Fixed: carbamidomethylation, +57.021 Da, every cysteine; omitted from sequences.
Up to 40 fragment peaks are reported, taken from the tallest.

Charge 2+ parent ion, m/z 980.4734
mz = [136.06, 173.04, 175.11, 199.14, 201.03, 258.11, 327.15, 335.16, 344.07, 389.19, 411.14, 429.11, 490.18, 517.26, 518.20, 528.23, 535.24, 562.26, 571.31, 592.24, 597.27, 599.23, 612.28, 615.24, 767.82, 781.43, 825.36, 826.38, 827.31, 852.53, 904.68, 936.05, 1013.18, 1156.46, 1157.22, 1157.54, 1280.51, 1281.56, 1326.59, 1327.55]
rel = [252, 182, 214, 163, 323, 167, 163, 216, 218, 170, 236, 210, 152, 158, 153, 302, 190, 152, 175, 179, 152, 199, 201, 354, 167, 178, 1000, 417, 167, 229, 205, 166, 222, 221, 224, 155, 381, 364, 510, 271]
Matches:
1. SLGNYVGLSEDPLSMYSK [0.90]
Modified residues: none | Calculated mass: 1958.9295 Da | Share of listed intensity explained: 48% | Organism: Trichodesmium erythraeum | Precursor neutral mass: 1958.932 Da | Order not shown by the fragments: S1-L2, N4-Y5, G7-L8, S9-D11, P12-L13, M15-K18
Ions assigned:
ion	m/z
imm(Y)	136.06
a2	173.04
b2	201.03
b3	258.11
a4	344.07
b5-H2O	517.26
y4	528.23
b5	535.24
y5-H2O	597.27
y5	615.24
y7	825.36
y7 13C	826.38
y10	1156.46
y12	1326.59
y12 13C	1327.55

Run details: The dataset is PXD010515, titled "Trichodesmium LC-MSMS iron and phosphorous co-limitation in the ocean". The origin of the sample is Trichodesmium erythraeum IMS101. The sample: strain: IMS101. Digest: trypsin. MS/MS acquired on Orbitrap Fusion. Fragment tolerance: 0.5 m/z.